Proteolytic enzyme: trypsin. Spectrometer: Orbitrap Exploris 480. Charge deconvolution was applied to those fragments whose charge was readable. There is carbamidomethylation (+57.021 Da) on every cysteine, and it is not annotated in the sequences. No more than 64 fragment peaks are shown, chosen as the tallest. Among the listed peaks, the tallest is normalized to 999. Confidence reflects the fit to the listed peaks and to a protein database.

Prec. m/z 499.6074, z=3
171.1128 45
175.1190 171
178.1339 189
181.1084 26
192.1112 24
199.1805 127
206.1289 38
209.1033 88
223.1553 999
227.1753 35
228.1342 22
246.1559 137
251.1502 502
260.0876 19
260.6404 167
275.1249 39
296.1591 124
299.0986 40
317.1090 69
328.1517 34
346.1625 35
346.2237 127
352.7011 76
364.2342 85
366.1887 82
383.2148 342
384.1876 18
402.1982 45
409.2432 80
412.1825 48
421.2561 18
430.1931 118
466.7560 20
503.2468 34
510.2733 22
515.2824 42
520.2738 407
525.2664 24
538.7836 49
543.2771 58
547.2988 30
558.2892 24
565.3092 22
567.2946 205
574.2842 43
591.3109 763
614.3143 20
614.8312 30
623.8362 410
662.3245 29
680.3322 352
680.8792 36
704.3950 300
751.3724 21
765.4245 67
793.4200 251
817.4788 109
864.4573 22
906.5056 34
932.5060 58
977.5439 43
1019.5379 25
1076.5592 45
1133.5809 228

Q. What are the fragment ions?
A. 223.1553 (a2); 591.3109 (y5); 251.1502 (b2); 623.8362 (y12++); 520.2738 (y4); 680.3322 (b7); 383.2148 (y3); 704.3950 (y6); 793.4200 (b8); 1133.5809 (y11); 567.2946 (y11++); 175.1190 (y1); 260.6404 (y4++); 246.1559 (y2); 199.1805 (II-CO internal); 346.2237 (b3-H2O); 296.1591 (y5++); 817.4788 (y7); 209.1033 (AH internal); 364.2342 (b3); 366.1887 (y3-NH3); 409.2432 (y7++); 352.7011 (y6++); 317.1090 (GGSD internal); 765.4245 (a8); 932.5060 (y8); 538.7836 (y10++); 1076.5592 (y10); 171.1128 (IG internal); 574.2842 (y5-NH3); 977.5439 (b10); 275.1249 (HH internal); 346.1625 (AHH internal); 227.1753 (II internal); 503.2468 (y4-NH3); 906.5056 (b9); 614.8312 (y12-H2O++); 547.2988 (b6-H2O); 662.3245 (b7-H2O); 181.1084 (AH-CO internal); 1019.5379 (y9); 558.2892 (y11-H2O++); 192.1112 (y3++); 228.1342 (IGG internal); 565.3092 (b6); 510.2733 (y9++); 466.7560 (y8++); 260.0876 (GSD internal); 421.2561 (b4)

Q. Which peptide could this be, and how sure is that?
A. HIIGGSDLIAHHAR
Confidence: 99%

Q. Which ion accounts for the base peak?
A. At m/z 223.1553: a2, corresponding to the first 2 residues (HI), charge 1+, minus CO.